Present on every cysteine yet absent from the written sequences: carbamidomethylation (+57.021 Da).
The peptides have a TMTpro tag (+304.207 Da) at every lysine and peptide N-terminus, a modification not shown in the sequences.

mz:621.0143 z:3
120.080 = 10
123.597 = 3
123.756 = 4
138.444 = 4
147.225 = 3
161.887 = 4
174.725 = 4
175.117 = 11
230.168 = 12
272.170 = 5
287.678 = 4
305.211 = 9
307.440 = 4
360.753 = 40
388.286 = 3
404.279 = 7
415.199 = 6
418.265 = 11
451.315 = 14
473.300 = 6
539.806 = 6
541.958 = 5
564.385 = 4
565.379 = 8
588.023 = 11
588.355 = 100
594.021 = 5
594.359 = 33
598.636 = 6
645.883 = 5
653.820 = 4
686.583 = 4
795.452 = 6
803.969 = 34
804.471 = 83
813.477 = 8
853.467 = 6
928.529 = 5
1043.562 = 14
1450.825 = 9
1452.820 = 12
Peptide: VS[Phospho]LVGADDLRK
Certainty: 99%
Mods: phosphorylation on S2; Molecular formula: C66[13C]14H140N17[15N]4O26P; Bond coverage: 6 of 10; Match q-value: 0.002
Peak identities: 305.211 intact tag; 360.753 y3++; 404.279 b1+; 418.265 y4++; 451.315 y1+; 473.300 b2-H3PO4+; 539.806 y7++; 588.355 p-H3PO4+++; 645.883 y9++; 928.529 b7-H3PO4+; 1043.562 b8-H3PO4+

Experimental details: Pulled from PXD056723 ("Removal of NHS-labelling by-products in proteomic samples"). Species in the dataset: Homo sapiens and Bos taurus. The study develops a post-labelling treatment to reverse over-labelling of serine, threonine and tyrosine residues by NHS-ester isobaric (TMT) reagents, aiming to improve identification and quantitation. A BSA/casein digest was treated with methanol, ammonium hydroxide, hydroxylamine or methylamine, and TMTpro-labelled Expi293 human cell peptides were quenched with Tris, hydroxylamine or methylamine, then pooled and phospho-enriched to test compatibility with phosphopeptides. Cleaved with trypsin. Setup: Orbitrap Ascend, HCD.